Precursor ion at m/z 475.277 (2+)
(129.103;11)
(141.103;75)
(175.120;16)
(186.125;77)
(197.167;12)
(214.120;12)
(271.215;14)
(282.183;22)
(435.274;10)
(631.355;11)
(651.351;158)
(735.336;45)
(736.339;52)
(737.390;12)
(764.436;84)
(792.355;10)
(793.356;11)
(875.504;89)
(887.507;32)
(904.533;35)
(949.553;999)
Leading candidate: [Carbamidomethyl]-KLSEFLR
Reliability: 90%
Close rivals: none
Theoretical neutral mass: 948.5393 Da
Matched intensity: 77%
Cleavages seen: 4 of 6
Observed mass: 948.539 Da
Peak assignments: 175.120: y1 +R, 435.274: y3 +FL, 651.351: y5 +SE, 764.436: y6 +L, 186.125: b1 +[Carbamidomethyl]-K, 282.183: b2-NH3, 271.215: a2, 949.553: parent

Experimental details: The sample material stems from Diplonema papillatum. Experimental condition: strain: ATCC 50162; material: cells; medium: ocean salt medium with 1% horse serum and 0.04% yeast extract; time: late exponential phase. Peptides were produced with trypsin as the protease. The measurements were made on LTQ Orbitrap Elite. Peaks come from MaxQuant's processed lists, in which most multiply charged fragments are given as 1+.